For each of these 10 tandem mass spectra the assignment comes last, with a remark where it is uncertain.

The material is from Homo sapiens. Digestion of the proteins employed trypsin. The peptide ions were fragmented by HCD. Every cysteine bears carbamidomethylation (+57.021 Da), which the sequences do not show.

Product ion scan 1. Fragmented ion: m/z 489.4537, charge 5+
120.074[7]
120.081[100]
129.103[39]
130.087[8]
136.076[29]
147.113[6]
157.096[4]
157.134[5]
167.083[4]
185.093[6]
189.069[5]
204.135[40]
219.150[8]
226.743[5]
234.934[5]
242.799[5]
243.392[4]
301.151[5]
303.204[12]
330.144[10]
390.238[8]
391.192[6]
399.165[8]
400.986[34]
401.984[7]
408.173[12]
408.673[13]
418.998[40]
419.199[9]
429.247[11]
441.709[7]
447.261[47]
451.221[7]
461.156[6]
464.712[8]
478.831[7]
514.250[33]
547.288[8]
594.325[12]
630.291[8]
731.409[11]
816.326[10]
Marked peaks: 120.081 [imm(F)]; 129.103 [y1-H2O]; 130.087 [y1-NH3]; 136.076 [imm(Y)]; 147.113 [y1]; 157.096 [internal VG]; 167.083 [internal PS-H2O]; 185.093 [internal PS]; 204.135 [y2]; 301.151 [internal GSVG]; 303.204 [y3]; 390.238 [y4]; 399.165 [b7-H2O 2+]; 408.173 [b7 2+]; 429.247 [y5-H2O]; 447.261 [y5]; 464.712 [b8 2+]; 514.250 [b9 2+]; 594.325 [y6]
Proposed peptide: M[+15.9949]EKGEHSIVYLKPSYAFGSVGK
Probability: 90%
Elemental formula: C111H171N27O33S | Source protein: Peptidyl-prolyl cis-trans isomerase FKBP4 (FKBP4, Q02790) | Order not fixed by the main ion series: M1-S7, Y10-A16

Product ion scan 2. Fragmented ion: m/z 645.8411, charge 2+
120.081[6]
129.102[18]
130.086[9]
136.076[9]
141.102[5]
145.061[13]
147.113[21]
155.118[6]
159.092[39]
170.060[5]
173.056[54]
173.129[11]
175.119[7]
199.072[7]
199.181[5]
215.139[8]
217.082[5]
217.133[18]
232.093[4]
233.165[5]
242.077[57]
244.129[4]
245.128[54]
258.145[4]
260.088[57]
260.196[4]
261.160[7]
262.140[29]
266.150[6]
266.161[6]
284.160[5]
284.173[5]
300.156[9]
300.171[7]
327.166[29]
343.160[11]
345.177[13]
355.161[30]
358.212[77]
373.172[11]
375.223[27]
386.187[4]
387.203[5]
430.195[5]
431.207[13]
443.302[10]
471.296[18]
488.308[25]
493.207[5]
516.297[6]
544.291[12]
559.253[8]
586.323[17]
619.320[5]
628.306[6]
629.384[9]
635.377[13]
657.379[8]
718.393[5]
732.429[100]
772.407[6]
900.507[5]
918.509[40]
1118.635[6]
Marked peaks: 120.081 [imm(F)]; 129.102 [y1-H2O]; 130.086 [y1-NH3]; 145.061 [a1]; 147.113 [y1]; 159.092 [imm(W)]; 173.056 [b1]; 217.133 [internal PF-CO]; 232.093 [a2]; 233.165 [internal FL-CO]; 242.077 [b2-H2O]; 244.129 [y2-H2O]; 245.128 [internal PF]; 260.088 [b2]; 261.160 [internal FL]; 262.140 [y2]; 300.171 [internal LW]; 345.177 [a3]; 355.161 [b3-H2O]; 358.212 [internal PFL]; 373.172 [b3]; 375.223 [y3]; 387.203 [internal SLW]; 431.207 [internal WPF]; 471.296 [internal PFLI]; 488.308 [y4]; 516.297 [y8 2+]; 544.291 [internal LWPF]; 559.253 [b4]; 586.323 [internal PFLID]; 635.377 [y5]; 732.429 [y6]; 918.509 [y7]; 1118.635 [y9]
Proposed peptide: [+43.0058]-ESLWPFLIDK
Probability: 99%
Elemental formula: C62H91N13O17 | Source protein: Methionine adenosyltransferase 2 subunit beta (MAT2B, Q9NZL9) | Order not fixed by the main ion series: none

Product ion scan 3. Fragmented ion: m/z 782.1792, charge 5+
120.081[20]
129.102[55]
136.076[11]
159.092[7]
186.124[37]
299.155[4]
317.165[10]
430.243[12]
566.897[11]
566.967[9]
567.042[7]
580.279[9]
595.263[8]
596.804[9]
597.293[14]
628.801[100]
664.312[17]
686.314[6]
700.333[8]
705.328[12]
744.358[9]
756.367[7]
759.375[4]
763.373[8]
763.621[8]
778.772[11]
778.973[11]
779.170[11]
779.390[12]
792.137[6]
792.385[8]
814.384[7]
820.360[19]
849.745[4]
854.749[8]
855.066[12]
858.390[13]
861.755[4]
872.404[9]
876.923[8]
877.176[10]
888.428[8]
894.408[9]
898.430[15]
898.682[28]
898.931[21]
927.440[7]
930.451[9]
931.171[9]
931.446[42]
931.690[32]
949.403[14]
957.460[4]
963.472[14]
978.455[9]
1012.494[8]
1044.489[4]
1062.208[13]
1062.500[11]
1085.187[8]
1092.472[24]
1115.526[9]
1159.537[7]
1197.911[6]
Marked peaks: 120.081 [imm(F)]; 129.102 [y1-H2O]; 136.076 [imm(Y)]; 186.124 [b2]; 299.155 [b3-H2O]; 317.165 [b3]; 597.293 [y5]; 664.312 [y12 2+]; 744.358 [y6]; 778.772 [precursor-NH3 5+]; 778.973 [precursor-NH3 5+ 13C]; 779.170 [precursor-NH3 5+ 13C2]; 858.390 [y7]; 872.404 [b8]; 930.451 [y23 3+]; 931.446 [b23 3+]; 957.460 [y8]; 963.472 [y24 3+]; 1012.494 [y25 3+]; 1044.489 [y9]; 1085.187 [y27 3+]; 1115.526 [y10]
Proposed peptide: GKMSSYAFFVQTCREEHKKKHPDASVNFSEFSK
Probability: 90%
Elemental formula: C173H260N48O52S2 | Source protein: High mobility group protein B1 (HMGB1, P09429) | Order not fixed by the main ion series: G1-K2, S4-Y6, A7-F8, Q11-H21, P22-D23, S29-K33

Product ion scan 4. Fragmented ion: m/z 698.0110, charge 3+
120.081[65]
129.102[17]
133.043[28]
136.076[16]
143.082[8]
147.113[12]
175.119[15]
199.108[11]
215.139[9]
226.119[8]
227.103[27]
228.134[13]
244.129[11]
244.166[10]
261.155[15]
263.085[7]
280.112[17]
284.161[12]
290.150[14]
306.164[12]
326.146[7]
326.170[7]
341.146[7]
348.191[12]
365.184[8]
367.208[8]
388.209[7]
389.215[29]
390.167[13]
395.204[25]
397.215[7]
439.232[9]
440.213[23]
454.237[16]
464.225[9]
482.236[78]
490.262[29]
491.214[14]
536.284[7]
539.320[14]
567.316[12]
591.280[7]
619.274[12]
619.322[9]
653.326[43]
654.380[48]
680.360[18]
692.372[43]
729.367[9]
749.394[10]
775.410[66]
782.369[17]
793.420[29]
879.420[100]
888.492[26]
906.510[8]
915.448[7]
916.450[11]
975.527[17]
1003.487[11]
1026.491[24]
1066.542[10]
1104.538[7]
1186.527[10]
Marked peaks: 120.081 [imm(F)]; 129.102 [a1]; 133.043 [imm(C(cam))]; 136.076 [imm(Y)]; 147.113 [y1]; 199.108 [internal PE-CO]; 215.139 [internal LT]; 227.103 [internal PE]; 244.129 [y2-NH3]; 261.155 [y2]; 290.150 [b5 2+]; 326.146 [internal THS]; 367.208 [a3]; 388.209 [b7-H2O 2+]; 389.215 [y4]; 390.167 [internal PEY]; 395.204 [b3]; 397.215 [b7 2+]; 440.213 [y8 2+]; 464.225 [b4-H2O]; 482.236 [b4]; 490.262 [y5]; 491.214 [internal PEYT]; 619.274 [internal PEYTGA]; 653.326 [y6]; 692.372 [b6]; 775.410 [b7-H2O]; 782.369 [y7]; 793.420 [b7]; 879.420 [y8]; 888.492 [b8-H2O]; 906.510 [b8]; 1026.491 [y9]; 1066.542 [b9]; 1186.527 [y10]
Proposed peptide: [+43.0058]-ITHSPLTICFPEYTGANK
Probability: 99%
Elemental formula: C93H142N24O29S | Source protein: Guanine nucleotide-binding protein G(i) subunit alpha-2 (GNAI2, P04899) | Order not fixed by the main ion series: I1-H3, G15-A16

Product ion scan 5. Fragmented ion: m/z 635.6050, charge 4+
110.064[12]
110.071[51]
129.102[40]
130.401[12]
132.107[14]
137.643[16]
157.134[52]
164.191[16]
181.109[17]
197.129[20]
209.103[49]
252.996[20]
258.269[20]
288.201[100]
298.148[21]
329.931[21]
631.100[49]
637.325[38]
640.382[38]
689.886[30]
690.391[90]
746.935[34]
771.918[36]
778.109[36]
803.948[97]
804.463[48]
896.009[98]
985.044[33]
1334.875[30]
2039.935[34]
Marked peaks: 110.071 [imm(H)]; 181.109 [a2]; 209.103 [b2]; 288.201 [y2]; 631.100 [precursor-H2O 4+]; 689.886 [y11 2+]; 896.009 [y15 2+]
Proposed peptide: HAALQDIGKNIYTIREVVTEIR
Probability: 60%

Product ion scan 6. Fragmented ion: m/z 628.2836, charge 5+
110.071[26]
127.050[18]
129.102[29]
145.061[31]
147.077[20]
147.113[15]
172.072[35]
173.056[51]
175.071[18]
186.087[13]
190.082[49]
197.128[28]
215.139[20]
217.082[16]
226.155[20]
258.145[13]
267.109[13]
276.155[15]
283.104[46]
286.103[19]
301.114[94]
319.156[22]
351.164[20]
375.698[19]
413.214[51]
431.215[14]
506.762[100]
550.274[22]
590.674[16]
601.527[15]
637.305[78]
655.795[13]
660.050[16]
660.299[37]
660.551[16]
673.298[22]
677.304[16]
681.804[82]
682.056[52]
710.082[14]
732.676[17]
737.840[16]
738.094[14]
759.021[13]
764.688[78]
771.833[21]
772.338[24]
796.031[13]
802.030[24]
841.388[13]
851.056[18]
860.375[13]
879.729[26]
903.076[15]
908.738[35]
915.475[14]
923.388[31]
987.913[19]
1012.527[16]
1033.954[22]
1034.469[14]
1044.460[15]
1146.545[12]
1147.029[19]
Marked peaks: 110.071 [imm(H)]; 129.102 [y1-H2O]; 145.061 [a2]; 147.113 [y1]; 173.056 [b2]; 258.145 [y2-H2O]; 276.155 [y2]; 283.104 [b3-H2O]; 301.114 [b3]; 319.156 [y5 2+]; 375.698 [y6 2+]; 413.214 [y3]; 431.215 [y7-H2O 2+]; 550.274 [y4]; 637.305 [y5]; 655.795 [b12-H2O 2+]; 764.688 [y19 3+]; 879.729 [y22 3+]; 908.738 [y23 3+]; 1033.954 [y17 2+]
Proposed peptide: N[+0.9840]GQISSEEPKQEEEREQGSDEISHHEK
Probability: 80%
Runners-up: NGQ[+0.9840]ISSEEPKQEEEREQGSDEISHHEK (prob. 10%)
The doubt is over which residue is modified.
Source protein: Caldesmon (CALD1, Q05682)

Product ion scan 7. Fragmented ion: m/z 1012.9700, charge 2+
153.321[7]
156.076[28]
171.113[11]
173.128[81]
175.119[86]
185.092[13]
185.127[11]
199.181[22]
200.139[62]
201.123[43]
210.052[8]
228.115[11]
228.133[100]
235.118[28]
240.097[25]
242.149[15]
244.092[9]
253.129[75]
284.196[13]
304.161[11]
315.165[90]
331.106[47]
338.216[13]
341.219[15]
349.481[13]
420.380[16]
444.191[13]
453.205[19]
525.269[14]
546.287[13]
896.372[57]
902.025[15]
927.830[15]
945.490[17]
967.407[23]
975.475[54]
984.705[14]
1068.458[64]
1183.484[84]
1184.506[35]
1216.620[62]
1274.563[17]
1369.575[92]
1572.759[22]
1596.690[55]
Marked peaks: 173.128 [a2]; 175.119 [y1]; 200.139 [internal NL-CO]; 201.123 [b2]; 228.133 [internal NL]; 315.165 [b3]; 341.219 [internal LNL]; 453.205 [y3]; 525.269 [b5-NH3]; 896.372 [y7]; 967.407 [y8]; 1068.458 [y9]; 1183.484 [y10]; 1596.690 [y13]
Proposed peptide: TVNLNLWDTAGQEEYDR with an M+1 precursor
Probability: 90%
Elemental formula: C87H130N24O32 | Source protein: Rho-related GTP-binding protein RhoG (RHOG, P84095) | Order not fixed by the main ion series: T1-V2, N5-W7, G11-E14, Y15-D16

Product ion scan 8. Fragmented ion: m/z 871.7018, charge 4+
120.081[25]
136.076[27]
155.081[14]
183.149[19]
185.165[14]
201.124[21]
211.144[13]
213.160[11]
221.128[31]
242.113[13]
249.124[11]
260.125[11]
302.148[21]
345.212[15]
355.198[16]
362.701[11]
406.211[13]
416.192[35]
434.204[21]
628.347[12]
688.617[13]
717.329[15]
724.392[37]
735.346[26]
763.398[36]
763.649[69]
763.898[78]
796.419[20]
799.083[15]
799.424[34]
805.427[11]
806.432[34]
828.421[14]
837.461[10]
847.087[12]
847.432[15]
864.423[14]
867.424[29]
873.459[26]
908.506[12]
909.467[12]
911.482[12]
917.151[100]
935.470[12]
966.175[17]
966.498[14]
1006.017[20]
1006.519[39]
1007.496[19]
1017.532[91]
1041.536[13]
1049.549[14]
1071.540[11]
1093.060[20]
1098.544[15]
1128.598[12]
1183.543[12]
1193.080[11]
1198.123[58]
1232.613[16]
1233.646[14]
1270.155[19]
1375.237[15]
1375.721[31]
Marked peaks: 120.081 [imm(F)]; 155.081 [internal PG]; 183.149 [internal PL-CO]; 201.124 [internal LS]; 211.144 [internal PL]; 221.128 [a2]; 242.113 [internal GSP]; 249.124 [b2]; 355.198 [internal PLGS]; 406.211 [a5]; 416.192 [b5-H2O]; 434.204 [b5]; 717.329 [b8-H2O]; 735.346 [b8]; 799.083 [y24 3+]; 799.424 [y24 3+ 13C]; 867.424 [y9]; 917.151 [y28 3+]; 966.175 [y29 3+]; 1006.017 [y20 2+]; 1006.519 [y20 2+ 13C]; 1017.532 [y31 3+]; 1049.549 [y21 2+]; 1071.540 [b12-H2O]; 1093.060 [y22 2+]; 1198.123 [y24 2+]; 1270.155 [y26 2+]; 1375.237 [y28 2+]
Proposed peptide: TFGGAPGFPLGSPLSSPVFPRAGFGSKGSSSSVTSR
Probability: 90%
Elemental formula: C156H239N43O48 | Source protein: Desmin (DES, P17661) | Order not fixed by the main ion series: T1-F2, G3-A5, P6-G7, P9-L10, G11-S12, P13-L14, P17-K27, G28-R36

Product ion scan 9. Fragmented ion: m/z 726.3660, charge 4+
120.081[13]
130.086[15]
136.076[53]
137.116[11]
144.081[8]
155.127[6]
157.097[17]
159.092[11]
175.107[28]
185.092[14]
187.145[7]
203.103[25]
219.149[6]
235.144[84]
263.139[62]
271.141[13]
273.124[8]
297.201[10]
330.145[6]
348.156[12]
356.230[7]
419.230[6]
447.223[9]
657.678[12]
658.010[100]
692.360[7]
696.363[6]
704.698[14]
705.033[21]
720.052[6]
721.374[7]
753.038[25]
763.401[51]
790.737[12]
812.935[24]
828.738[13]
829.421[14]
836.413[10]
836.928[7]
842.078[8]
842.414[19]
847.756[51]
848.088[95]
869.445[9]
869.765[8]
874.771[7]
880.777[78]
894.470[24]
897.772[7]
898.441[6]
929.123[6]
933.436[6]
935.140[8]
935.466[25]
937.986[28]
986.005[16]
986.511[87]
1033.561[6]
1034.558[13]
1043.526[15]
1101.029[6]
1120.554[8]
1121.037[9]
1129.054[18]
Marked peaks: 120.081 [imm(F)]; 136.076 [imm(Y)]; 235.144 [a2]; 263.139 [b2]; 271.141 [internal VGN]; 419.230 [b4]; 657.678 [y17 3+]; 721.374 [y12 2+]; 753.038 [y20 3+]; 790.737 [y21 3+]; 828.738 [y22 3+]; 836.413 [y14 2+]; 847.756 [y23 3+]; 848.088 [y23 3+ 13C]; 880.777 [y24 3+]; 935.140 [y25 3+]; 986.005 [y17 2+]; 1043.526 [y9]; 1120.554 [y20-NH3 2+]; 1129.054 [y20 2+]
Proposed peptide: VYVGNLGNN[+0.9840]GNKTELERAFGYYGPLR
Probability: 70%
Runners-up: VYVGNLGN[+0.9840]NGNKTELERAFGYYGPLR (prob. 15%); VYVGNLGNNGN[+0.9840]KTELERAFGYYGPLR (prob. 5%)
The doubt is over which residue is modified.
Source protein: Serine/arginine-rich splicing factor 3 (SRSF3, P84103)

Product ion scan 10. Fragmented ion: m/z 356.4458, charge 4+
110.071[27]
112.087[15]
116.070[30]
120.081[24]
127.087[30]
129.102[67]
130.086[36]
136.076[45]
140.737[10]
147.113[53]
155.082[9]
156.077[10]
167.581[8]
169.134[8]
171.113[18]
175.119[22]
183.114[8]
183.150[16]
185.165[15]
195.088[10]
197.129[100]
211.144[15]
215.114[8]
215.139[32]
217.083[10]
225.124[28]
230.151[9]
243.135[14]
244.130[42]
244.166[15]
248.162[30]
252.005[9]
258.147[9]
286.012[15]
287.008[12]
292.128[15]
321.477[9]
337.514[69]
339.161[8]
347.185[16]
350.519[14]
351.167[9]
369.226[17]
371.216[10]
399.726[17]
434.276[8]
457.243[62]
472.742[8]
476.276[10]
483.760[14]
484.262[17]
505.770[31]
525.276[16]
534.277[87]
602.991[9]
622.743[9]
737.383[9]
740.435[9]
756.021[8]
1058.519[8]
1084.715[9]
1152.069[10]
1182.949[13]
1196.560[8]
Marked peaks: 110.071 [imm(H)]; 116.070 [a1]; 127.087 [internal GP-CO]; 129.102 [y1-H2O]; 130.086 [y1-NH3]; 147.113 [y1]; 155.082 [internal GP]; 171.113 [internal IG]; 195.088 [internal GH]; 215.139 [a2]; 225.124 [b2-H2O]; 230.151 [y2-H2O]; 243.135 [b2]; 248.162 [y2]; 258.147 [internal KE]; 337.514 [y9 3+]; 371.216 [y6 2+]; 399.726 [y7 2+]; 457.243 [y8 2+]; 476.276 [y4]; 505.770 [y9 2+]; 525.276 [y10-H2O 2+]; 534.277 [y10 2+]; 1058.519 [b10-H2O]
Proposed peptide: [+42.0106]-TVIGPDGHKEVTK
Probability: 99%
Elemental formula: C62H103N17O21 | Source protein: Fibrinogen alpha chain (FGA, P02671) | Order not fixed by the main ion series: T1-V2, H8-K9, E10-V11